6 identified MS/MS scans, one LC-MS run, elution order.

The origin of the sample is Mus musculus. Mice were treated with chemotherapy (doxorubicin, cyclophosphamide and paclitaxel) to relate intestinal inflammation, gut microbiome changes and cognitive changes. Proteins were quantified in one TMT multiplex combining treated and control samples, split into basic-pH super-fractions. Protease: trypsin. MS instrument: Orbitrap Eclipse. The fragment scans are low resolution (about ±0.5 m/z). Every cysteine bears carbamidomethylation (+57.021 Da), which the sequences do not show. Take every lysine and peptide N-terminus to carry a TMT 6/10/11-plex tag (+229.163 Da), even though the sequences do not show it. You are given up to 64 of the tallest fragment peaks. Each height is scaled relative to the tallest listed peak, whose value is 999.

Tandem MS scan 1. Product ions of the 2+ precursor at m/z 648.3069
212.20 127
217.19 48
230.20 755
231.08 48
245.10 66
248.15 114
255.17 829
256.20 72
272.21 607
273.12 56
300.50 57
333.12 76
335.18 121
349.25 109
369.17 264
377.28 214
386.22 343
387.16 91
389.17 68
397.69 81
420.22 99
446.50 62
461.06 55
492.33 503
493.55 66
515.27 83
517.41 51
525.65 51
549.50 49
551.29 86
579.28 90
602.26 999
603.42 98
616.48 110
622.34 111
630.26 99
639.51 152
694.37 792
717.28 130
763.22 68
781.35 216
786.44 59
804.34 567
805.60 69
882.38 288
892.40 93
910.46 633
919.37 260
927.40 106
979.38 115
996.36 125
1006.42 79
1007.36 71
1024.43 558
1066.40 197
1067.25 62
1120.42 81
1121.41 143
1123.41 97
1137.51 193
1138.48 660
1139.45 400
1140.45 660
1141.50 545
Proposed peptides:
* FDSDSENPR - 99%
Error: -0.0 ppm; Matched intensity: 59%; Order not shown by the fragments: none
Ions assigned: 602.26 -> y5 | 255.17 -> y2-NH3 | 694.37 -> b4 | 910.46 -> b6 | 272.21 -> y2 | 804.34 -> y7 | 1024.43 -> b7 | 492.33 -> b2 | 386.22 -> y3 | 882.38 -> a6 | 369.17 -> y3-NH3 | 919.37 -> y8 | 781.35 -> b5 | 377.28 -> b1 | 639.51 -> p-H2O++ | 1121.41 -> b8 | 717.28 -> y6 | 349.25 -> a1 | 603.42 -> y5 isotope | 892.40 -> b6-H2O | 387.16 -> y3 isotope | 579.28 -> b3 | 551.29 -> a3 | 515.27 -> y4 | 1006.42 -> b7-H2O | 763.22 -> b5-H2O | 786.44 -> y7-H2O

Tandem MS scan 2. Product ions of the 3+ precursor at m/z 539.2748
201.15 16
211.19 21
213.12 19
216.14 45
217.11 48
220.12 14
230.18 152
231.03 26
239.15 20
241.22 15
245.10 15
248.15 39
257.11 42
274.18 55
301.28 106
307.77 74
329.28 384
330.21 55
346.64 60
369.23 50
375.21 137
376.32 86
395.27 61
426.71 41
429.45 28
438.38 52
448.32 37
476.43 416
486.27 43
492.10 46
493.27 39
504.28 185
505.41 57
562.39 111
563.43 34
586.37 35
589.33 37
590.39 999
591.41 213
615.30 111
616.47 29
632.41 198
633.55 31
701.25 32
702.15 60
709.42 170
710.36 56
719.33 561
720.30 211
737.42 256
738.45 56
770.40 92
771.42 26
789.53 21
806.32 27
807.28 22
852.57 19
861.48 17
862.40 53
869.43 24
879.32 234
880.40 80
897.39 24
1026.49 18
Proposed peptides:
* VFNFCSQETVR - 99%
Error: -0.1 ppm; Matched intensity: 75%; Protein match: Pancreatic triacylglycerol lipase (Pnlip, Q6P8U6); Order not shown by the fragments: V10-R11
Ions assigned: 590.39 -> b3 | 719.33 -> y6 | 476.43 -> b2 | 329.28 -> b1 | 737.42 -> b4 | 879.32 -> y7 | 591.41 -> b3 isotope | 720.30 -> y6 isotope | 632.41 -> y5 | 504.28 -> y4 | 709.42 -> a4 | 375.21 -> y3 | 562.39 -> a3 | 615.30 -> y5-NH3 | 301.28 -> a1 | 880.40 -> y7 isotope | 505.41 -> y4 isotope | 738.45 -> b4 isotope | 274.18 -> y2 | 862.40 -> y7-NH3 | 486.27 -> y4-H2O | 448.32 -> a2 | 633.55 -> y5 isotope | 616.47 -> y5-NH3 isotope | 897.39 -> b5 | 1026.49 -> y8

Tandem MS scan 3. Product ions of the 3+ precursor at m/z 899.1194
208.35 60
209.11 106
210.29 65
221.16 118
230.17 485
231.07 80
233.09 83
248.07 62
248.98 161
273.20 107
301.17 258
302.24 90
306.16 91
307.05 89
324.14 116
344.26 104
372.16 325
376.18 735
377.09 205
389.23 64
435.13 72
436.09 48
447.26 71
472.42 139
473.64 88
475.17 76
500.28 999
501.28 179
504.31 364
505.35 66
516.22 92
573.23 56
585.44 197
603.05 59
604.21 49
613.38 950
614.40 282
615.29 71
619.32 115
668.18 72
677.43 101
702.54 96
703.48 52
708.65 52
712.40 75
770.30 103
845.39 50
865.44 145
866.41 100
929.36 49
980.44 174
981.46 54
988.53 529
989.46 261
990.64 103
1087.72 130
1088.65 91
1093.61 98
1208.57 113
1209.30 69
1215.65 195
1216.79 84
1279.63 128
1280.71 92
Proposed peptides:
* AAQLPYDVQHADIDYM[Oxidation]DQK - 99%
Error: -0.1 ppm; Matched intensity: 59%; Protein match: Sucrase-isomaltase, intestinal (Mgam, A0A571BF69); Order not shown by the fragments: P5-D7, V8-Q9, H10-A11, I13-D14, Y15-M16
Ions assigned: 500.28 -> b3 | 613.38 -> b4 | 376.18 -> y1 | 988.53 -> b7 | 504.31 -> y2 | 372.16 -> b2 | 614.40 -> b4 isotope | 989.46 -> b7 isotope | 301.17 -> b1 | 377.09 -> y1 isotope | 1215.65 -> b9 | 501.28 -> b3 isotope | 1087.72 -> b8 or b17-H2O++ | 619.32 -> y3 | 273.20 -> a1 | 344.26 -> a2 | 770.30 -> b12++ | 1216.79 -> b9 isotope | 712.40 -> b11++ | 505.35 -> y2 isotope | 929.36 -> y5

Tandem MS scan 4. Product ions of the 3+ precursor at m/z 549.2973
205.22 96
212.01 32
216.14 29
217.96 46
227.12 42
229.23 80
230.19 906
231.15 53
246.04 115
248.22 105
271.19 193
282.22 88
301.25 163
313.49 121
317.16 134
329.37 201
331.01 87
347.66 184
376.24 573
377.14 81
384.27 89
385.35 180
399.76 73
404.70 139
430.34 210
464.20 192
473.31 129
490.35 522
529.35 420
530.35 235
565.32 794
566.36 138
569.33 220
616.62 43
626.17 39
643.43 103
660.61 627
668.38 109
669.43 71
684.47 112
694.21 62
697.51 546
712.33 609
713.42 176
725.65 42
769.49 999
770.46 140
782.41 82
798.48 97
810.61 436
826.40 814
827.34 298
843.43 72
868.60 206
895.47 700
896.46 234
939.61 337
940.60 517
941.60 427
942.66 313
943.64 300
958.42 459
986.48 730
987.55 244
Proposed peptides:
* SFTFGGCLGNK - 99%
Error: +0.1 ppm; Matched intensity: 49%; Protein match: Kunitz-type protease inhibitor 1 (Spint1, Q9R097); Order not shown by the fragments: L8-G9
Ions assigned: 769.49 -> b5 | 826.40 -> b6 | 565.32 -> b3 | 986.48 -> b7 | 660.61 -> y4 | 712.33 -> b4 | 376.24 -> y1 | 490.35 -> y2 | 529.35 -> y3-H2O | 827.34 -> b6 isotope | 987.55 -> b7 isotope | 464.20 -> b2 | 385.35 -> b5++ | 713.42 -> b4 isotope | 770.46 -> b5 isotope | 404.70 -> b6-H2O++ | 566.36 -> b3 isotope | 317.16 -> b1 | 473.31 -> y2-NH3 | 643.43 -> y4-NH3 | 331.01 -> y4++ | 377.14 -> y1 isotope

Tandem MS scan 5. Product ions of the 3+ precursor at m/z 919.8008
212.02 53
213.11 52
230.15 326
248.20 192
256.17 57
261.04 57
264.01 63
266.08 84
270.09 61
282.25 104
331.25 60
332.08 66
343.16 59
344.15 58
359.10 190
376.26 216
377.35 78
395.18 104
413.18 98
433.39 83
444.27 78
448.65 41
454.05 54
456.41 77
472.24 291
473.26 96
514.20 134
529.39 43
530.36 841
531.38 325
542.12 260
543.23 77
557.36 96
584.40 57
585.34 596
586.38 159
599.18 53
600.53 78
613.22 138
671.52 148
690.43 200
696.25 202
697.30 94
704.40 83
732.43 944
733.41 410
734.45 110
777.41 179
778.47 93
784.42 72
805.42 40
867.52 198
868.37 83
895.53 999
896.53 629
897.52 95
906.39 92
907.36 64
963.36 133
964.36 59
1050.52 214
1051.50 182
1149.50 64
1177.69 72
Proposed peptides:
* ELLFYPPSMEATVSGESCPGK - 99%
Error: -0.0 ppm; Matched intensity: 68%; Protein match: BOS complex subunit NOMO1 (Nomo1, Q6GQT9); Order not shown by the fragments: P6-T12
Ions assigned: 895.53 -> b5 | 732.43 -> b4 | 530.36 -> y3 | 896.53 -> b5 isotope | 585.34 -> b3 | 733.41 -> b4 isotope | 531.38 -> y3 isotope | 472.24 -> b2 | 376.26 -> y1 | 1050.52 -> y8 | 690.43 -> y4 | 867.52 -> a5 | 359.10 -> b1 | 777.41 -> y5 | 586.38 -> b3 isotope | 963.36 -> y7 | 557.36 -> a3 | 473.26 -> b2 isotope | 778.47 -> y5 isotope | 906.39 -> y6 | 704.40 -> a4 | 433.39 -> y2 | 377.35 -> y1 isotope | 444.27 -> a2 | 907.36 -> y6 isotope | 1149.50 -> y9 | 331.25 -> a1 | 964.36 -> y7 isotope

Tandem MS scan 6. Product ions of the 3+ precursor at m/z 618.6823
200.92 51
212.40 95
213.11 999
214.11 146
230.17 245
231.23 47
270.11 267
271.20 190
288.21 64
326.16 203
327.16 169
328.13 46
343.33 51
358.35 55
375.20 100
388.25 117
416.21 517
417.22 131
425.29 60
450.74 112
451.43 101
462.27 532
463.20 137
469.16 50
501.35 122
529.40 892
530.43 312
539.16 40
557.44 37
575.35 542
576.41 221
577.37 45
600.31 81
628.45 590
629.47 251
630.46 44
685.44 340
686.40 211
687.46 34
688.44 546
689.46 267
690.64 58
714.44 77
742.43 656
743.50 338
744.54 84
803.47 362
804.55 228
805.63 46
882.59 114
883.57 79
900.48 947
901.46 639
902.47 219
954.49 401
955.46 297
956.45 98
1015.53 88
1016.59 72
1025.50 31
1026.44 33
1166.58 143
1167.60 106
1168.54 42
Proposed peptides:
* WLVGGPDPDLLSSIR - 99%
Error: +0.0 ppm; Matched intensity: 74%; Protein match: Trehalase (Treh, Q9JLT2); Order not shown by the fragments: I14-R15
Ions assigned: 900.48 -> y8 | 529.40 -> b2 | 742.43 -> b5 | 901.46 -> y8 isotope | 628.45 -> b3 | 688.44 -> y6 | 575.35 -> y5 | 462.27 -> y4 | 416.21 -> b1 | 954.49 -> b7 | 803.47 -> y7 | 685.44 -> b4 | 743.50 -> b5 isotope | 530.43 -> b2 isotope | 955.46 -> b7 isotope | 689.46 -> y6 isotope | 270.11 -> y2-H2O | 629.47 -> b3 isotope | 804.55 -> y7 isotope | 576.41 -> y5 isotope | 1166.58 -> b9 | 463.20 -> y4 isotope | 417.22 -> b1 isotope | 501.35 -> a2 | 388.25 -> a1 | 450.74 -> y8++ | 1167.60 -> b9 isotope | 375.20 -> y3 | 1015.53 -> y9 | 600.31 -> a3 | 714.44 -> a5 | 1016.59 -> y9 isotope | 288.21 -> y2